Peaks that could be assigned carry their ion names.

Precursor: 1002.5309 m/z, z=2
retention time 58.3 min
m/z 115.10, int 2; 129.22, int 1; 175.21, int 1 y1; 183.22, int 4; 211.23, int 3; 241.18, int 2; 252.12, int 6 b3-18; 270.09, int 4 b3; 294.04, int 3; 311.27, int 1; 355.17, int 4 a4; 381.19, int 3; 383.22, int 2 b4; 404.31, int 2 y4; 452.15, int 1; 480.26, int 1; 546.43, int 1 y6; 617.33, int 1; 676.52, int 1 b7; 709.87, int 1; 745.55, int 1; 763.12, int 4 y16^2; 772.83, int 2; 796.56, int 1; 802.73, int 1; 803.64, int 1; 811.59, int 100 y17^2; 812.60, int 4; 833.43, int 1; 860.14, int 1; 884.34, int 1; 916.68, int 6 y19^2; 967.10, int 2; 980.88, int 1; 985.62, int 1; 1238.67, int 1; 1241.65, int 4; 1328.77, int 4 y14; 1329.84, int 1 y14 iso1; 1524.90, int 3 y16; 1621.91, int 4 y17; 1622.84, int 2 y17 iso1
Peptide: ATPLPPVSPAEQAQAAASAAR
How sure: 99%
Mods: none
Calculated mass: 2003.0436 Da
Intensity explained: 75%
Bonds covered: 8 of 20
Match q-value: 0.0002
Organism: Methylorubrum extorquens
Precursor neutral mass: 2003.047 Da

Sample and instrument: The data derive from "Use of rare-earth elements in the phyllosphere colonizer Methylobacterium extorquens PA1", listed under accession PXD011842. Sampled organism(s): Methylorubrum extorquens PA1. Sample details: strain: PA1; material: bacterial cells. The digestion used trypsin. The mass spectrometer used was Orbitrap Fusion, with HCD as the fragmentation method. Fragments were measured at unit resolution, so match them within 0.5 m/z.